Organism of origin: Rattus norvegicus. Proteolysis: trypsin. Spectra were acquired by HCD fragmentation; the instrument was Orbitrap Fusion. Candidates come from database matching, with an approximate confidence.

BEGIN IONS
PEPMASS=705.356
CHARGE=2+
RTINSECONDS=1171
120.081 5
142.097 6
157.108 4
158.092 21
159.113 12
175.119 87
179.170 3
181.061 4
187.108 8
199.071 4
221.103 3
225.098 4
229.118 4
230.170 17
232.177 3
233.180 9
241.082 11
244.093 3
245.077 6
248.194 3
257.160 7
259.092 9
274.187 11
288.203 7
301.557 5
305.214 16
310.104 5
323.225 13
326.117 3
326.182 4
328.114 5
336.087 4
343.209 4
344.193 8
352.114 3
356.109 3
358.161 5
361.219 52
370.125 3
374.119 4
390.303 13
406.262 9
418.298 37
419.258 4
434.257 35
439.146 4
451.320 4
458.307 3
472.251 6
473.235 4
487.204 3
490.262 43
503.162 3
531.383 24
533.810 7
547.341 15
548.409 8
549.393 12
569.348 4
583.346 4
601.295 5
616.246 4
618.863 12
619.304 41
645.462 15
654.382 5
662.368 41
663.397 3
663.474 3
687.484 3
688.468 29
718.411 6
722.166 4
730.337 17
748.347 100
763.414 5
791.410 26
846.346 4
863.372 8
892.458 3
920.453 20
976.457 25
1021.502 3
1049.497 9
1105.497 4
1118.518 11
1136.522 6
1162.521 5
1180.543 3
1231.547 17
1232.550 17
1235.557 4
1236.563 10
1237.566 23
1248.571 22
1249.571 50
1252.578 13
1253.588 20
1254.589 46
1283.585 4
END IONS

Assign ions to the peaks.
y1 +R (175.119) | y2 +V (274.187) | y3 +S (361.219) | y4 +E (490.262) | y5 +E (619.304) | y6 +E (748.347) | y7 +D (863.372) | y8 +L (976.457) | b1 +[+304.2071]-E (434.257) | b2 +L (547.341) | b3 +D (662.368) | b4 +E (791.410) | b5 +E (920.453) | b6 +E (1049.497) | b7 +S (1136.522) | y1-H2O (157.108) | y1-NH3 (158.092) | y2-NH3 (257.160) | y3-H2O (343.209) | y3-NH3 (344.193) | y4-H2O (472.251) | y4-NH3 (473.235) | y5-H2O (601.295) | y6-H2O (730.337) | y7-NH3 (846.346) | b7-H2O (1118.518) | a1 (406.262) | a4 (763.414) | a5 (892.458) | a6 (1021.502) | int(SV-CO) (159.113) | int(SV) (187.108) | int(LD) (229.118) | int(EE-H2O) (241.082) | int(DE) (245.077) | int(EE) (259.092) | int(DEE-H2O) (356.109) | int(LDE) (358.161) | int(DEE) (374.119) | int(LDEE) (487.204) | int(DEEE) (503.162) | whole tag (305.214)

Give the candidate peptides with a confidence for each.
[+304.2071]-ELDEEESVR
How sure: 0.99

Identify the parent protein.
KIF-binding protein (Kifbp, Q4G074), residues 347 to 355.

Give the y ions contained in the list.
y1, y2, y3, y4, y5, y6, y7 and y8.

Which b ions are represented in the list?
b1, b2, b3, b4, b5, b6 and b7.